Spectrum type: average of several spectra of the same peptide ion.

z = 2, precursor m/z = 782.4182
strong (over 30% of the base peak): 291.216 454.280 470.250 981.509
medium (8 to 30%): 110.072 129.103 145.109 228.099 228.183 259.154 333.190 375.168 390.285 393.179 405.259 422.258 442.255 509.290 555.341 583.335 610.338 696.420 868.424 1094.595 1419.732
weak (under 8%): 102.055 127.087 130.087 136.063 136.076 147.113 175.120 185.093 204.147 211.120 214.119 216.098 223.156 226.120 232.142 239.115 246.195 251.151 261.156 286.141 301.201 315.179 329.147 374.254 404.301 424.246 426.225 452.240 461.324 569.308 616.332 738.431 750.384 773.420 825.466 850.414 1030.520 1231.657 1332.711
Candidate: [+144.1021]-STHLLEETSMK[+144.1021] - 0.99
PTMs: an iTRAQ 4-plex tag on the N-terminus and an iTRAQ 4-plex tag on K11
Chemical formula: C61[13C]6H114N16[15N]2O22S
Calculated mass: 1562.8218 Da
Intensity explained: 63%
Source protein: P-type sodium-transporting ATPase4 (ATP4, A0A143ZZK9)
Position in protein: 662-672
Order not fixed by the main ion series: none
Peak labels:
102.055,imm(E)
110.072,imm(H)
145.109,cleaved tag
204.147,a1
211.120,internal TH-CO
223.156,internal HL-CO
232.142,b1
239.115,internal TH
251.151,internal HL
291.216,y1
315.179,b2-H2O
333.190,b2
422.258,y2
442.255,a3
452.240,b3-H2O
470.250,b3
509.290,y3
555.341,a4
583.335,b4
610.338,y4
616.332,y9^2+
696.420,b5
773.420,prec-H2O^2+
825.466,b6
850.414,y6-H2O
868.424,y6
981.509,y7
1094.595,y8
1231.657,y9
1332.711,y10

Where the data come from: Sample organism: Plasmodium falciparum. Tandem mass spectra were obtained by HCD.